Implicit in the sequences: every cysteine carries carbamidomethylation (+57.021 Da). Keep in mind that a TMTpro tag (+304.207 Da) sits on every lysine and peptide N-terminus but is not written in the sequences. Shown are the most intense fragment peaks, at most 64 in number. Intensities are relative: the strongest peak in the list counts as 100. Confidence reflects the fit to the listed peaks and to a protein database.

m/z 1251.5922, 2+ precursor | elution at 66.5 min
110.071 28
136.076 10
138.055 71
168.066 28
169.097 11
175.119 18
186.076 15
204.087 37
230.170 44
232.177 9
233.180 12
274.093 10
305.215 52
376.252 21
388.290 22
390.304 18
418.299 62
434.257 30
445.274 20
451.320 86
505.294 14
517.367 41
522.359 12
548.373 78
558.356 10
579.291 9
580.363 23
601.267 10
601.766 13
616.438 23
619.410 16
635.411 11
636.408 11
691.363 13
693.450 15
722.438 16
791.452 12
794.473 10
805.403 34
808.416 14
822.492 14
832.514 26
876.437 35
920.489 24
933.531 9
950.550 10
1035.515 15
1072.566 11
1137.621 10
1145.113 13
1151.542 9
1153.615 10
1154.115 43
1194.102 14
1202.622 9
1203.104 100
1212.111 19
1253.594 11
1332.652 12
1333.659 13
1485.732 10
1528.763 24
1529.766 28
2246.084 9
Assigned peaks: 175.119 -> y1 +R; 579.291 -> y5; 791.452 -> y7 +LV; 920.489 -> y8 +E; 1035.515 -> y9 +D; 434.257 -> b1 +E; 505.294 -> b2 +A; 691.363 -> b4 +GE; 805.403 -> b5 +N; 876.437 -> b6 +A; 1072.566 -> b8 +PV; 1332.652 -> y12-H3PO4; 1528.763 -> y14-H3PO4; 1202.622 -> precursor-H3PO4++; 305.215 -> tag ion; 1333.659 -> y12-H3PO4 isotope; 1529.766 -> y14-H3PO4 isotope
Candidate peptides:
  EAGENAPVLS(ph)DDELVSMSVR, probability 0.99
Modified residues: phosphorylation on S10; Formula: C95[13C]7H170N25[15N]2O41PS; Calculated monoisotopic mass: 2501.1681 Da; Explained intensity: 24%; Cleavages seen: 11 of 19; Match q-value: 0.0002; Taxon: Homo sapiens

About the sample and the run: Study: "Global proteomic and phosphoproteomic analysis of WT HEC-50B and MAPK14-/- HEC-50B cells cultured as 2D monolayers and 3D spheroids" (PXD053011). The material is from Homo sapiens. Sample details: strain: HEC-50B; material: cells; time: 12 days culture; extract: phosphopeptides (Fe-NTA enrichment); mixed conditions: wild type and MAPK14 knockout, 2D monolayer and 3D spheroid; fraction: 3. enzyme=trypsin. Instrument used: Orbitrap Exploris 480. Fragmentation used: HCD.